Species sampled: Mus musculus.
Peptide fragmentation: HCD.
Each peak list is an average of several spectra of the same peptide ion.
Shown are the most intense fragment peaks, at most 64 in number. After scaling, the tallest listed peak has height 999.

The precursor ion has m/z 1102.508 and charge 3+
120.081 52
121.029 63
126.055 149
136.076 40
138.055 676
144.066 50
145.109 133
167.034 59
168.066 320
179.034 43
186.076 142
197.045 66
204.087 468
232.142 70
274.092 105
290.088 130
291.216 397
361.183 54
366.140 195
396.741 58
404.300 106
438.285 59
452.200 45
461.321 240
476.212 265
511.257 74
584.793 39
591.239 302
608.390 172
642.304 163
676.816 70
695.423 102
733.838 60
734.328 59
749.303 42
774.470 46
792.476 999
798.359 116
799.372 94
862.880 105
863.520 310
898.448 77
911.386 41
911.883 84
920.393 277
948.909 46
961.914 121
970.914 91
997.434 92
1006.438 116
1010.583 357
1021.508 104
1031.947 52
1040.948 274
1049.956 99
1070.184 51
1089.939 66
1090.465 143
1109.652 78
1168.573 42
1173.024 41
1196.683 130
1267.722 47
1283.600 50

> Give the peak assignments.
291.216: y_1 | 404.300: y_2 | 461.321: y_3 | 608.390: y_4 | 695.423: y_5 | 792.476: y_6 | 396.741: y_6++ | 863.520: y_7 | 1010.583: y_8 | 1109.652: y_9 | 1196.683: y_10 | 1267.722: y_11 | 232.142: b_1 | 361.183: b_2 | 476.212: b_3 | 591.239: b_4 | 749.303: b_6 | 1021.508: b_7 | 511.257: b_7++ | 1168.573: b_8 | 584.793: b_8++ | 1283.600: b_9 | 642.304: b_9++ | 774.470: y_6-H2O | 676.816: b_10-H3PO4++ | 733.838: b_11-H3PO4++ | 798.359: b_12-H3PO4++ | 862.880: b_13-H3PO4++ | 920.393: b_14-H3PO4++ | 970.914: b_15-H3PO4++ | 1006.438: b_16-H3PO4++ | 1049.956: b_17-H3PO4++ | 1089.939: b_17-H2O++ | 1173.024: b_19-H3PO4++ | 120.081: imm. F | 145.109: cleaved tag | 734.328: b_11-H3PO4++ isotope

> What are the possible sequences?
#1 [iTRAQ4plex]-SEDDSAK[iTRAQ4plex]FDS[Phospho]NEEDTASVFAPSFGLK[iTRAQ4plex]	99%

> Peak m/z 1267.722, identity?
m/z: 1267.722 | Ion: y_11 | Description: the last 11 residues (ASVFAPSFGLK), charge 1+

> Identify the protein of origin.
DNA topoisomerase 2-beta (Top2b, Q64511), residues 1444 to 1469.

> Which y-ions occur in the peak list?
y1, y2, y3, y4, y5, y6, y7, y8, y9, y10 and y11.

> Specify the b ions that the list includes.
b1, b2, b3, b4, b6, b7, b8 and b9.